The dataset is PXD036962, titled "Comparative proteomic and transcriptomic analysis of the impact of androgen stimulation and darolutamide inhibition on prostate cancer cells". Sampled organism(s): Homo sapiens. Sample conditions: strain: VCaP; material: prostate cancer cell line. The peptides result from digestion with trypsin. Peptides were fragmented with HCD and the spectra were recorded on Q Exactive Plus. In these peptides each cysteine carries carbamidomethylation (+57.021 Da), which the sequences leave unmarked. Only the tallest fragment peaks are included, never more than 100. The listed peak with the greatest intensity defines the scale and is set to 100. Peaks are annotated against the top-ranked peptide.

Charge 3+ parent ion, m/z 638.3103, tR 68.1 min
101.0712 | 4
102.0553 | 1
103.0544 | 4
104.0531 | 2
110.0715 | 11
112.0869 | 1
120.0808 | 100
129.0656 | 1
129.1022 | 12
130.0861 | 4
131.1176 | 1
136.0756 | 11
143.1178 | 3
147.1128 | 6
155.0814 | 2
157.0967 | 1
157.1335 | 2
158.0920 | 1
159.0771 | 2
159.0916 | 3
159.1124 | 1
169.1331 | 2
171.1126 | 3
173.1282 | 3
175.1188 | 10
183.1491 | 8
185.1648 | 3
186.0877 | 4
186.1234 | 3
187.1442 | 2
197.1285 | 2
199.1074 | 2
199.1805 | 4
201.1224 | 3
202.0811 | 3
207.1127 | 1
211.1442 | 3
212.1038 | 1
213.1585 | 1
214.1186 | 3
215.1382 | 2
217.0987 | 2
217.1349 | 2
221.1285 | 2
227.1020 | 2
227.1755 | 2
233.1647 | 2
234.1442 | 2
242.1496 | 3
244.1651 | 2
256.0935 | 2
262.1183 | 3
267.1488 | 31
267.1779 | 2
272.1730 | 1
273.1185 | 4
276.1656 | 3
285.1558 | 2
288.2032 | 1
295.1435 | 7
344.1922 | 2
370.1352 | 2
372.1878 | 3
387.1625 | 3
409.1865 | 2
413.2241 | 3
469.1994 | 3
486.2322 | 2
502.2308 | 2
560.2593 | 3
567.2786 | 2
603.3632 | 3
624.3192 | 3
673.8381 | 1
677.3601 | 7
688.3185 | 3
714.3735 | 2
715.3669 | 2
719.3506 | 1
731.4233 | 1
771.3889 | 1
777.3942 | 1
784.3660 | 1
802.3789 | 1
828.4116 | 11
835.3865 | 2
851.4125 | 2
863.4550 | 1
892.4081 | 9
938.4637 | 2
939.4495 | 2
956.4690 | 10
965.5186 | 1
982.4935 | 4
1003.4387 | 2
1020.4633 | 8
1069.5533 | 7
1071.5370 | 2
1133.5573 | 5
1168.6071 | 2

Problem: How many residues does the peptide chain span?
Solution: A total of 16 residues.

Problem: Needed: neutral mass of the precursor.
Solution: (m/z − 1.00728) × 3 = 1911.909 Da.

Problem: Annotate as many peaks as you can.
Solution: 175.1188 (y1) | 276.1656 (y2) | 413.2241 (y3) | 560.2593 (y4) | 688.3185 (y5) | 835.3865 (y6) | 892.4081 (y7) | 1020.4633 (y8) | 1133.5573 (y9) | 567.2786 (y9++) | 673.8381 (y11++) | 295.1435 (b2) | 409.1865 (b3) | 158.0920 (y1-NH3) | 624.3192 (y5-CH4SO) | 771.3889 (y6-CH4SO) | 828.4116 (y7-CH4SO) | 956.4690 (y8-CH4SO) | 1003.4387 (y8-NH3) | 1069.5533 (y9-CH4SO) | 267.1488 (a2) | 159.0771 (internal SA) | 185.1648 (internal VL-CO) | 186.0877 (internal AN) | 186.1234 (internal NV-CO) | 202.0811 (internal NS) | 213.1585 (internal VL) | 214.1186 (internal NV) | 242.1496 (internal LQ) | 262.1183 (internal FN) | 273.1185 (internal NSA) | 285.1558 (internal ANV) | 372.1878 (internal SANV) | 387.1625 (internal NSAN) | 101.0712 (imm(Q)) | 104.0531 (imm(M)) | 110.0715 (imm(H)) | 112.0869 (imm(R-NH3)) | 120.0808 (imm(F))

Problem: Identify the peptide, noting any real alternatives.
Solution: FFNSANVLQGFQM[Oxidation]HTR [99%]

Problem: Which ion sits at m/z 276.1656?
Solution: m/z 276.1656 is identified as y2, representing the last 2 residues (TR), charge 1+.

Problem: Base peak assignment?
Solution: What appears at m/z 120.0808 is imm(F), namely the immonium ion of phenylalanine.

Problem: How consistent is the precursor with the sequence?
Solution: A theoretical m/z of 638.3089 puts the error at +2.1 ppm.